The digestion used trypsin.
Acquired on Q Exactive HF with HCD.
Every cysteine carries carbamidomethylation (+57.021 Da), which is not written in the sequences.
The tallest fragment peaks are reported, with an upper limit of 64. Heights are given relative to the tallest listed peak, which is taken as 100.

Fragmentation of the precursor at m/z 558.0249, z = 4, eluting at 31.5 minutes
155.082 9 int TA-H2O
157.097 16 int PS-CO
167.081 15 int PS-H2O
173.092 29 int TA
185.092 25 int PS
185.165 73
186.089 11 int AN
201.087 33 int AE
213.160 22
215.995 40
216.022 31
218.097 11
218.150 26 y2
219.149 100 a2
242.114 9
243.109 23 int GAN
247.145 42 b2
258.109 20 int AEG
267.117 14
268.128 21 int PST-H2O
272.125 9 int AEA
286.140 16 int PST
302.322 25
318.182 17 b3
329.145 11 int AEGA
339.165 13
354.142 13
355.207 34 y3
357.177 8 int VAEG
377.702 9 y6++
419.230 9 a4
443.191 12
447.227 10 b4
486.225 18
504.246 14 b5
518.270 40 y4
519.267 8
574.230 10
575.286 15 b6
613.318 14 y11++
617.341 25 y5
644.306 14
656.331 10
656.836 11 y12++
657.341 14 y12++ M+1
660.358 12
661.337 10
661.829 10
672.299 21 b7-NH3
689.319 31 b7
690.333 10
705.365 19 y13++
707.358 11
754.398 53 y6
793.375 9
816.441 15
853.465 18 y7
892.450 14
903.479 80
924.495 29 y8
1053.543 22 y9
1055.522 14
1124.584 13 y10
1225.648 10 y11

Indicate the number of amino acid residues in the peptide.
Its length is 21 residues.

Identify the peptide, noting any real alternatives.
FVAEGANMPSTAEAVHVYHAK (confident)

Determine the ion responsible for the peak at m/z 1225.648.
The peak at m/z 1225.648 comes from y11, that is, the last 11 residues (TAEAVHVYHAK), charge 1+.

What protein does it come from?
Glutamate dehydrogenase (QR46_0935, A0A132NY99), residues 343 to 363.